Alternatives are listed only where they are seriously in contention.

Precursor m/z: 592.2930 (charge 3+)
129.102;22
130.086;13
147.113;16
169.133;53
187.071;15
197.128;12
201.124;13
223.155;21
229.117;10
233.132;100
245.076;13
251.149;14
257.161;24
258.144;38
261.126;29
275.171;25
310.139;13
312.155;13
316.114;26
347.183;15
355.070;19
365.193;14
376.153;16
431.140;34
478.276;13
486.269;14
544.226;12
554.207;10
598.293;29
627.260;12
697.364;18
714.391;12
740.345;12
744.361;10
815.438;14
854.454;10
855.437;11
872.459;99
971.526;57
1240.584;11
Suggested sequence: M(ox)LDAEDIVGTARPDQK (0.99)
Precursor mass error: +0.3 ppm
Share of listed intensity explained: 74%
Cleavages seen: 8 of 15
Measured neutral mass: 1773.857 Da
Order not shown by the fragments: M1-L2, A4-I7, A11-D14
Peak labels:
147.113	y1
275.171	y2
714.391	y6
815.438	y7
872.459	y8
971.526	y9
486.269	y9^2+
261.126	b2
376.153	b3
129.102	y1-H2O
130.086	y1-NH3
257.161	y2-H2O
258.144	y2-NH3
697.364	y6-NH3
854.454	y8-H2O
855.437	y8-NH3
197.128	b2-CH4SO
312.155	b3-CH4SO
627.260	b6-CH4SO
740.345	b7-CH4SO
233.132	a2
187.071	internal DA
201.124	internal LD-CO
229.117	internal LD
245.076	internal ED
316.114	internal DAE
431.140	internal DAED

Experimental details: The sample was obtained from Xenopus laevis. Proteins were subjected to digestion with trypsin. Instrument of acquisition: Q Exactive Plus.